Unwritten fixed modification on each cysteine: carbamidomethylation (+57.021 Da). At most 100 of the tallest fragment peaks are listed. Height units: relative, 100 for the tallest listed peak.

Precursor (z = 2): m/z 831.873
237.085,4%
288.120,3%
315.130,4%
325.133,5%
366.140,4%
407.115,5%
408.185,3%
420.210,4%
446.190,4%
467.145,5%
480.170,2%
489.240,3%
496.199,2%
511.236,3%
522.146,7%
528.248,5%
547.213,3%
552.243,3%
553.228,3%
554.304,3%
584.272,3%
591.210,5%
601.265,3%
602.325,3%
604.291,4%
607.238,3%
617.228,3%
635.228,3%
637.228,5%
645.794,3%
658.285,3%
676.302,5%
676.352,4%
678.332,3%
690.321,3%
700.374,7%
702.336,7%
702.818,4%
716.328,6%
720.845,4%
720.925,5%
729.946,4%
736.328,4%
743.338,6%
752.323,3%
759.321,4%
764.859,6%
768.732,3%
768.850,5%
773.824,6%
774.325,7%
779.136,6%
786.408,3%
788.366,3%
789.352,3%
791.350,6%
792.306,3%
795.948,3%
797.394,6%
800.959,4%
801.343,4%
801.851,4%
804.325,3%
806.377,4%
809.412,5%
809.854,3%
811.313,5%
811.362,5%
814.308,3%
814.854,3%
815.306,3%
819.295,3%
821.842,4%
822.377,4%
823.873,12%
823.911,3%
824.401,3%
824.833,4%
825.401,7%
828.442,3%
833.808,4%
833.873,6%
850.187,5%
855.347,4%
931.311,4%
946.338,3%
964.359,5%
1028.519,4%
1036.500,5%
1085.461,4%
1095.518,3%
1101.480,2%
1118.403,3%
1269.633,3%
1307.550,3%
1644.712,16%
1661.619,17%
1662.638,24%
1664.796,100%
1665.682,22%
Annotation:
y5+	602.325
y9+	1028.519
y12++	702.336
b4+	407.115
b5+	522.146
b6+	635.228
b9+	964.359
y7-H2O+	809.412
b6-H2O+	617.228
b8-NH3+	819.295
b9-H2O+	946.338
a6+	607.238
Top candidate: DSGM[Oxidation]DLSNQPDAIQR
Probability correct: 0.90
Runners-up: none found
Calculated monoisotopic mass: 1661.7315 Da
Precursor neutral mass: 1661.731 Da
Residues whose order the peaks leave open: D1-G3, S7-Q9, D11-R15

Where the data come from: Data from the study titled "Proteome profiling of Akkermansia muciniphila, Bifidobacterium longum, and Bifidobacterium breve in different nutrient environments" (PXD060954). Sample source (organism): Akkermansia muciniphila ATCC BAA-835. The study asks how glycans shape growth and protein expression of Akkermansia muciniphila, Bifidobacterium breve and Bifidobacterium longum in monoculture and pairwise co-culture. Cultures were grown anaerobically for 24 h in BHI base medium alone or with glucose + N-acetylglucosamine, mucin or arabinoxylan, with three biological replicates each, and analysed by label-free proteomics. Experimental condition: strain: ATCC BAA-835; treatment: monoculture; medium: BHI base medium; material: cell pellet; time: 24 h. Protein digestion was performed with trypsin. Instrument: timsTOF Pro.